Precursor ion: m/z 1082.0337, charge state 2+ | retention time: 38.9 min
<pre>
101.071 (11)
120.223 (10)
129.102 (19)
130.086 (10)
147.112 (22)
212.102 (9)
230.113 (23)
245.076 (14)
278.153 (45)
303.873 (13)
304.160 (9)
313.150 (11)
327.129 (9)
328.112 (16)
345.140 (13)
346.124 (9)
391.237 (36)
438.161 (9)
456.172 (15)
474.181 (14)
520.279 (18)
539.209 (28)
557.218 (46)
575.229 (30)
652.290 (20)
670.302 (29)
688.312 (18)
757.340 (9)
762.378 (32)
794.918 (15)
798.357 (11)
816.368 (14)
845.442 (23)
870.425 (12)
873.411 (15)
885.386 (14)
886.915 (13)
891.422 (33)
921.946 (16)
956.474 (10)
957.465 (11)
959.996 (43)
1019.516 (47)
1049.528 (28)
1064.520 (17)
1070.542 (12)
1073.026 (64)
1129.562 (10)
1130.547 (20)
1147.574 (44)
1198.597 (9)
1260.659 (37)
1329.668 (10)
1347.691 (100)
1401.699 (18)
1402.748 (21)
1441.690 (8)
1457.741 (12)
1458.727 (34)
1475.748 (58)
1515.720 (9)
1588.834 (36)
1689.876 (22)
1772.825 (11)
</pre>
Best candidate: EDTQTLQSLQKENQELMK
Certainty: confident
Other candidates: none in contention
Modified residues: none; Monoisotopic mass: 2162.0525 Da; Precursor error: +0.2 ppm; Explained intensity: 81%; Backbone bonds with an ion: 16 of 17; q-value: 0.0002; Source protein: Nestin (NES, P48681); Position in protein: 620-637; Taxon: Homo sapiens; Neutral mass: 2162.053 Da; Order not fixed by the main ion series: E1-D2
Peak assignments:
- 147.112: y1
- 278.153: y2
- 391.237: y3
- 520.279: y4
- 762.378: y6
- 891.422: y7
- 1019.516: y8
- 1147.574: y9
- 1260.659: y10
- 1347.691: y11
- 1475.748: y12
- 1588.834: y13
- 794.918: y13^2
- 1689.876: y14
- 845.442: y14^2
- 959.996: y16^2
- 245.076: b2
- 346.124: b3
- 474.181: b4
- 575.229: b5
- 688.312: b6
- 816.368: b7
- 1515.720: b13
- 1772.825: b15
- 886.915: b15^2
- 129.102: y1-H2O
- 130.086: y1-NH3
- 873.411: y7-H2O
- 1129.562: y9-H2O
- 1130.547: y9-NH3
- 1329.668: y11-H2O
- 1457.741: y12-H2O
- 1458.727: y12-NH3
- 328.112: b3-H2O
- 456.172: b4-H2O
- 557.218: b5-H2O
- 670.302: b6-H2O
- 798.357: b7-H2O
- 885.386: b8-H2O
- 1073.026: prec-H2O^2
- 212.102: TQ-H2O internal
- 230.113: TQ internal
- 327.129: DTQ-H2O internal
- 345.140: DTQ internal
- 101.071: imm Q

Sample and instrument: Sample from Homo sapiens. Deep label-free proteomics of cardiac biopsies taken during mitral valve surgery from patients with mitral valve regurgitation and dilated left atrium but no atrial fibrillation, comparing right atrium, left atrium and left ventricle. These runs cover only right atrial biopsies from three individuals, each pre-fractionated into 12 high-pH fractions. Conditions of this sample: material: right atrium biopsy; clinical group: mitral valve regurgitation; fraction: 11. Enzymatic digestion was performed using trypsin. Measured on Q Exactive (HCD).